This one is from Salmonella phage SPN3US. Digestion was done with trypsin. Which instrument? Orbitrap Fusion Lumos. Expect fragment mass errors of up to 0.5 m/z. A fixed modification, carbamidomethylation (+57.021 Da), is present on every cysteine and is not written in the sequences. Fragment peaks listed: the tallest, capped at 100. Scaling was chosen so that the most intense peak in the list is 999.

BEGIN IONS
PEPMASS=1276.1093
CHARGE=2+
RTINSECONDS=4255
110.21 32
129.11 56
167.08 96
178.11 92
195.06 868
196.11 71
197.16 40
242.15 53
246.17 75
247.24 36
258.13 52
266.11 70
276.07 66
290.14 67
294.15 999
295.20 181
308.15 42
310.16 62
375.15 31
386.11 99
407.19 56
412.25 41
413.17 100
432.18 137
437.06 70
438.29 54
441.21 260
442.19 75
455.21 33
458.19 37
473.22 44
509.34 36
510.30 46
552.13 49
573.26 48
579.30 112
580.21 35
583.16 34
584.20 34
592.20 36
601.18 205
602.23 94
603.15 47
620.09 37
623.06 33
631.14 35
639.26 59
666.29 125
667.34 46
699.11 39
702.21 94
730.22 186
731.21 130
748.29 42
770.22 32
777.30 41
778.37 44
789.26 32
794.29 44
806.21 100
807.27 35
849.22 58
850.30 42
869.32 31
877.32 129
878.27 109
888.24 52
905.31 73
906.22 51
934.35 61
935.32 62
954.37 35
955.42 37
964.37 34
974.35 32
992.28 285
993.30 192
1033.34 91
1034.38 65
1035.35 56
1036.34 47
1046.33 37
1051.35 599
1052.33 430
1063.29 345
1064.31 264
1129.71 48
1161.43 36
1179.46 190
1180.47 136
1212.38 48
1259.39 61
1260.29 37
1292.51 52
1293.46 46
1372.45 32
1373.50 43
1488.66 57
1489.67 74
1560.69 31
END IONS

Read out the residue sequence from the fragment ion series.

Precursor m/z 1276.1093, charge 2+, neutral mass 2550.204 Da.

y ions in order from the C-terminus, measured from water plus a proton (19.018):
y2 246.17: +227.15 = a gap that could be A + R, or K/Q + V, or L/I + N
y3 375.15: +128.98 = E
y4 432.18: +57.03 = G
y5 579.30: +147.12 = F
y6 666.29: +86.99 = S
y7 794.29: +128.00 = K/Q
y8 954.37: +160.08 = C(+57.02)
y9 1051.35: +96.98 = P
y10 1179.46: +128.11 = K/Q
y(n) 1488.66: +309.20 = residues left unassigned
Spacing between the final y ion and MH+: 1062.55 = residues left unassigned

b series, N-terminal end first, starting from the mass of a proton (1.007):
b2 195.06: +194.05 = a gap that could be G + H, or P + P
b3 294.15: +99.09 = V
b4 441.21: +147.06 = F
b5 601.18: +159.97 = C(+57.02)
b6 730.22: +129.04 = E
b7 877.32: +147.10 = F
b8 992.28: +114.96 = D
b9 1063.29: +71.01 = A

Result: [194.05 Da]VFCEFDA[309.20 Da](K/Q)PC(K/Q)SFGE[227.15 Da], incomplete where a mass is shown.

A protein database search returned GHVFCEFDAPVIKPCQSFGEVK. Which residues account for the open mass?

194.05 = GH (calculated 194.080)
309.20 = PVI (calculated 309.205)
227.15 = VK (calculated 227.163)
The peptide's calculated mass is 2550.204 Da.

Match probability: 99%
Ion assignments:
294.15  b3
195.06  b2
1051.35  y9
1052.33  y9 13C
1063.29  b9
992.28  b8
1064.31  b9 13C
441.21  b4
601.18  b5
993.30  b8 13C
1179.46  y10
730.22  b6
432.18  y4
1180.47  y10 13C
877.32  b7
666.29  y6
579.30  y5
413.17  a4
167.08  a2
702.21  a6
602.23  b5 13C
1033.34  y9-H2O
246.17  y2
442.19  b4 13C
266.11  a3
276.07  b3-H2O
849.22  a7
1488.66  y13
129.11  y1-H2O
573.26  a5
667.34  y6 13C
794.29  y7
777.30  y7-NH3
1161.43  y10-H2O
580.21  y5 13C
954.37  y8
583.16  b5-H2O
964.37  a8
974.35  b8-H2O
375.15  y3